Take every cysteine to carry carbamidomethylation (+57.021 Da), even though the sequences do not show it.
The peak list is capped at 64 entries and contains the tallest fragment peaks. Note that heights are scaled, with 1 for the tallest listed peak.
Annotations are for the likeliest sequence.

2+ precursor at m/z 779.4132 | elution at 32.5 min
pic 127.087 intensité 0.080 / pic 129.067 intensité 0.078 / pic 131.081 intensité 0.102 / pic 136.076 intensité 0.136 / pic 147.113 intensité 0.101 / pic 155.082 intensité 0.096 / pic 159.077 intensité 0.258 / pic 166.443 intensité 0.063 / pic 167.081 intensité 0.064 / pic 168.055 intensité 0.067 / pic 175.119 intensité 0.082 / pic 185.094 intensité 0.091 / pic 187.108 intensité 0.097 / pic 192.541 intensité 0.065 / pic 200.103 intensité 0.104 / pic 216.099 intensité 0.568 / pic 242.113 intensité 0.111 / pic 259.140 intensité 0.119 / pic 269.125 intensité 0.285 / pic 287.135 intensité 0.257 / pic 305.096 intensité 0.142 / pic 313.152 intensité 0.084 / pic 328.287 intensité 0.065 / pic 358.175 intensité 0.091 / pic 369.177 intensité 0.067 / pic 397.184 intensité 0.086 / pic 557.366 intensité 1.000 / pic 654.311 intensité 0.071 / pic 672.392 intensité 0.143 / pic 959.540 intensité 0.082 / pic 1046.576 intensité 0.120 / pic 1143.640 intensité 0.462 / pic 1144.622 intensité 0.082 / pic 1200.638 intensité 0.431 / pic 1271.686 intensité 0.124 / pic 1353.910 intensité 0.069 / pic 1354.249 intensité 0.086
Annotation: 147.113 -> y1, 557.366 -> y5, 672.392 -> y6, 959.540 -> y9, 1046.576 -> y10, 1143.640 -> y11, 1200.638 -> y12, 1271.686 -> y13, 159.077 -> b2, 216.099 -> b3, 287.135 -> b4, 358.175 -> b5, 269.125 -> b4-H2O, 397.184 -> b6-H2O, 131.081 -> a2, 259.140 -> a4, 127.087 -> int(GP-CO), 129.067 -> int(AG), 155.082 -> int(GP), 167.081 -> int(PS-H2O), 185.094 -> int(PS), 200.103 -> int(AGA), 242.113 -> int(GPS), 313.152 -> int(AGPS)
Shortlist:
1. SAGAAGPSSTVDPSLLK (prob. 99%)
Mods: none
Elemental formula: C66H112N18O25
Monoisotopic mass: 1556.8046 Da
Backbone bonds with an ion: 10 of 16
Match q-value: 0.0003
Protein match: Thioesterase domain-containing protein (SMACR_01747, A0A8S9A416)
Residues: 65-81
Species: Sordaria macrospora

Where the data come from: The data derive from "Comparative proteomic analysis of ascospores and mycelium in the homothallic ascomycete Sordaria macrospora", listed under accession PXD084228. Sample origin: Sordaria macrospora. Experimental condition: genotype: wild type; medium: SWG medium. The enzyme used for digestion was trypsin. Acquired on Q Exactive HF with HCD.